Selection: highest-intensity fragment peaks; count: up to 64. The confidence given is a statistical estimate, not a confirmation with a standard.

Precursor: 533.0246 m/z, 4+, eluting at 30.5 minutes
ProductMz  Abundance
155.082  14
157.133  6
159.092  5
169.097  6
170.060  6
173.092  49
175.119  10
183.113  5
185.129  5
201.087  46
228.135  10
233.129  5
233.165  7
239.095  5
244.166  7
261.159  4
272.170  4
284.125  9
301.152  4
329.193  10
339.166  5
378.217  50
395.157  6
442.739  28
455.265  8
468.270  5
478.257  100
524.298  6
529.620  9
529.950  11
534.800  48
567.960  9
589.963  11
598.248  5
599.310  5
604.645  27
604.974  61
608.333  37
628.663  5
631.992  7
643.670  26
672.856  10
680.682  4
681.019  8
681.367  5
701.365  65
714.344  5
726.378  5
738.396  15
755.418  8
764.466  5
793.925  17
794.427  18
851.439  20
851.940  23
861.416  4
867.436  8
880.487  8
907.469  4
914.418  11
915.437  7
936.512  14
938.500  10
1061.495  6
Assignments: y1 at 175.12; y2 at 272.17; y3 at 329.19; y8^2 at 378.22; y9^2 at 442.74; y10^2 at 478.26; y11^2 at 534.80; y12^2 at 608.33; y13^2 at 672.86; y14^2 at 701.37; y15^2 at 793.93; y15^3 at 529.62; y16^2 at 851.44; y16^3 at 567.96; y18^3 at 643.67; b2 at 201.09; b8 at 914.42; b9 at 1061.50; y4-NH3 at 468.27; y8-NH3 at 738.40; y9-NH3 at 867.44; a2 at 173.09; int(GP) at 155.08; int(LA-CO) at 157.13; int(LA) at 185.13; int(VQ) at 228.14; int(FL-CO) at 233.17; int(FL) at 261.16; int(DK(cam)) at 301.15; y15^3 M+1 at 529.95; y15^2 M+1 at 794.43; y16^2 M+1 at 851.94
Match: AEVQDK(cam)GEFLAEGGGVRGPR
Certainty: 0.85
Also possible: none of these [0.15]
Chemical formula: C90H145N29O31; Error: +1.5 ppm

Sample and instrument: Taxon: Sus scrofa domesticus. Porcine hearts decellularized and processed to ECM hydrogel; bottom-up proteomics digestion; LC-MS/MS on Q Exactive HF. Sample conditions: material: decellularized heart extracellular matrix hydrogel. Digestion of the proteins employed trypsin. Fragmentation: HCD; instrument: Q Exactive HF.